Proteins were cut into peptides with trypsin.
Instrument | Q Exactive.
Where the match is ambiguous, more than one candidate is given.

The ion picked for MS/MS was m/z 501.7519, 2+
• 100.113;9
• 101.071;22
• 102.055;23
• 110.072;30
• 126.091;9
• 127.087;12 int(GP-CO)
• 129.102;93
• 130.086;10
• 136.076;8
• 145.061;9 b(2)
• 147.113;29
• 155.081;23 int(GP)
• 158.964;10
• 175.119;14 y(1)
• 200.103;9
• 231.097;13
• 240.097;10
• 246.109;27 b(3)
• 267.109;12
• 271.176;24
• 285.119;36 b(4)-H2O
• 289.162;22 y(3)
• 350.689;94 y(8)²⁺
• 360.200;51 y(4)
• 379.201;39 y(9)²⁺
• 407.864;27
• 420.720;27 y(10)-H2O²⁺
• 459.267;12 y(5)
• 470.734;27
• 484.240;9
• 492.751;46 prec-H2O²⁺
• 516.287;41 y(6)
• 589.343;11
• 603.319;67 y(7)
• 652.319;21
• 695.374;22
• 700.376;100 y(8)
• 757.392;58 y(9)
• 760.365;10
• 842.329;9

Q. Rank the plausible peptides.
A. SGTGPSGVAGGR
Conf.: very strong, 99%

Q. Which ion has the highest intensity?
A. The ion at m/z 700.376 is y(8), corresponding to the last 8 residues (PSGVAGGR), charge 1+.